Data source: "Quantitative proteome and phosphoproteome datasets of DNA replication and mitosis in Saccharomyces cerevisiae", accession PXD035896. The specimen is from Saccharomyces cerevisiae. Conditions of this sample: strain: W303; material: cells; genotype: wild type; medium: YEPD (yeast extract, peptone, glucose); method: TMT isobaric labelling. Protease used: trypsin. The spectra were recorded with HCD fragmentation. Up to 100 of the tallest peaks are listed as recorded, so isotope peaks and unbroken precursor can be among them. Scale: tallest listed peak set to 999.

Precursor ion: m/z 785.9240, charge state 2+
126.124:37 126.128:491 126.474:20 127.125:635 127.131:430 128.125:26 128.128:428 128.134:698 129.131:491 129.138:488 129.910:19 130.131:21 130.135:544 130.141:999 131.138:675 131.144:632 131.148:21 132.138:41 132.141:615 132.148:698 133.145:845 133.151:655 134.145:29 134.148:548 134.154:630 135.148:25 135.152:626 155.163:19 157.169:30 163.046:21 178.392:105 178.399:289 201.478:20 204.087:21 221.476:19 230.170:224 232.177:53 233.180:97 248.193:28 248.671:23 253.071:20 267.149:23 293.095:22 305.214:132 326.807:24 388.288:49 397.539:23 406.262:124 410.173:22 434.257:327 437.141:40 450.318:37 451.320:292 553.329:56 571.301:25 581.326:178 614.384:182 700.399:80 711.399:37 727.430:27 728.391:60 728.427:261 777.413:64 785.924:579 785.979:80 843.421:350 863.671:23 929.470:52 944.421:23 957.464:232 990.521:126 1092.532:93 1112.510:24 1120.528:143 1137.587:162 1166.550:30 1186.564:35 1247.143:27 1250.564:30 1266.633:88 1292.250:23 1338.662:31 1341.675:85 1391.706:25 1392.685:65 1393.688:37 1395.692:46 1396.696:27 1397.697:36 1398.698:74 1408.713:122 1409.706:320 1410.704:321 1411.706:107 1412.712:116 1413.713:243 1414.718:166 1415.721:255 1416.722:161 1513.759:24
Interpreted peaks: 126.12 reporter, 126.13 reporter, 127.13 reporter, 127.13 reporter, 128.13 reporter, 128.13 reporter, 128.13 reporter, 129.13 reporter, 129.14 reporter, 130.13 reporter, 130.14 reporter, 130.14 reporter, 131.14 reporter, 131.14 reporter, 131.15 reporter, 132.14 reporter, 132.14 reporter, 132.15 reporter, 133.15 reporter, 133.15 reporter, 134.15 reporter, 134.15 reporter, 134.15 reporter, 135.15 reporter, 135.15 reporter, 305.21 whole tag, 406.26 a1, 410.17 int. FFD, 434.26 b1, 451.32 y1, 553.33 a2, 581.33 b2, 614.38 y2, 700.40 a3, 711.40 y3-17, 728.39 b3, 728.43 y3, 777.41 prec-17^2, 785.92 prec^2, 843.42 b4, 929.47 a5, 957.46 b5, 990.52 y5, 1092.53 a6, 1120.53 b6, 1137.59 y6
Best candidate: [TMTpro]-EFFDNYK[TMTpro] (prob. 99%)
PTMs: a TMTpro tag on the N-terminus and a TMTpro tag on K7 | Theoretical neutral mass: 1569.8324 Da | Error: +0.6 ppm | Intensity explained: 79% | Organism: Saccharomyces cerevisiae | Observed mass: 1569.833 Da | Order not shown by the fragments: none